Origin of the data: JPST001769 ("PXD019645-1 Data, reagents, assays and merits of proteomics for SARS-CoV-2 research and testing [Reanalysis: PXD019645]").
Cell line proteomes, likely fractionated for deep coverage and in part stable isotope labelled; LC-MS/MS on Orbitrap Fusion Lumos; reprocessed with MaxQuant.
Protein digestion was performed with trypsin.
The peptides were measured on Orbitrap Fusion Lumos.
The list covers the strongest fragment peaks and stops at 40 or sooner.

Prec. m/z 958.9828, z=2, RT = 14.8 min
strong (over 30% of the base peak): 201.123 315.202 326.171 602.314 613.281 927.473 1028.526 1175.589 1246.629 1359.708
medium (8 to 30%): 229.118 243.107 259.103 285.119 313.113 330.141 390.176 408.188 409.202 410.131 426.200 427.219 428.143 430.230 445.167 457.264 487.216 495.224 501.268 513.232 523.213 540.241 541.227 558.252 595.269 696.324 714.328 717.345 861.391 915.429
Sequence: DISNGALAFTPLDTADPAK (0.99)
Mods: none; Elemental formula: C84H133N21O30; Precursor mass error: -0.9 ppm; Intensity explained: 77%; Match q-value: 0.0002; Neutral mass: 1915.951 Da; Residues the ladder does not order: D1-I2, S3-G5, P11-L12, P17-K19
Peak annotations: 201.12 a2 | 229.12 b2 | 243.11 int NGA | 259.10 int SNG | 315.20 y3 | 326.17 int PLD | 330.14 int SNGA | 427.22 int TPLD | 430.23 y4 | 487.22 b5 | 501.27 y5 | 540.24 b6-H2O | 541.23 b6-NH3 | 558.25 b6 | 602.31 y6 | 613.28 int PLDTAD | 717.35 y7 | 927.47 y9 | 1028.53 y10 | 1175.59 y11 | 1246.63 y12 | 1359.71 y13